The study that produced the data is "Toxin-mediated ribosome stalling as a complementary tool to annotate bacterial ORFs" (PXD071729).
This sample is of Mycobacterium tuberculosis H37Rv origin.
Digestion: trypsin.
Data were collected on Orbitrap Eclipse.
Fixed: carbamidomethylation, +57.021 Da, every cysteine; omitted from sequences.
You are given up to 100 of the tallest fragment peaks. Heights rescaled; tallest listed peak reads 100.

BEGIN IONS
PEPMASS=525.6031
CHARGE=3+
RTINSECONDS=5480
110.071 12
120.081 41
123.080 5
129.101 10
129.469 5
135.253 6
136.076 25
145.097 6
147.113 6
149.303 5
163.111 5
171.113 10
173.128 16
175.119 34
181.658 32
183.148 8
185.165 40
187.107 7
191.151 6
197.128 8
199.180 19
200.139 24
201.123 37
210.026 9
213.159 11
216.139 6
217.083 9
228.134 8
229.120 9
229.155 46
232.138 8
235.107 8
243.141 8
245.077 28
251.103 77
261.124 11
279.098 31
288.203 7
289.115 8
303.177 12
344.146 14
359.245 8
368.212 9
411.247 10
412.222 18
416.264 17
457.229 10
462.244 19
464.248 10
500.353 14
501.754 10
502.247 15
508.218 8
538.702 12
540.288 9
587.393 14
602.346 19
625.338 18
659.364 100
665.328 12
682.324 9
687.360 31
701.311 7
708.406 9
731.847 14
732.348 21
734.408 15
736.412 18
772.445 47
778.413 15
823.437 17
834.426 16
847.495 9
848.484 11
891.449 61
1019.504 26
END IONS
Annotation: 110.071 is immonium H, 120.081 is immonium F, 175.119 is y(1), 185.165 is a(2), 213.159 is b(2), 344.146 is internal VDE, 411.247 is y(3), 457.229 is b(4), 540.288 is y(4), 687.360 is y(5), 834.426 is y(6), 891.449 is y(7), 1019.504 is y(8)
Possible peptides:
1) IVDEVQGFFEVHR: 0.99
Elemental formula: C72H107N19O21
Error: -0.9 ppm
Intensity explained: 24%
Measured neutral mass: 1573.787 Da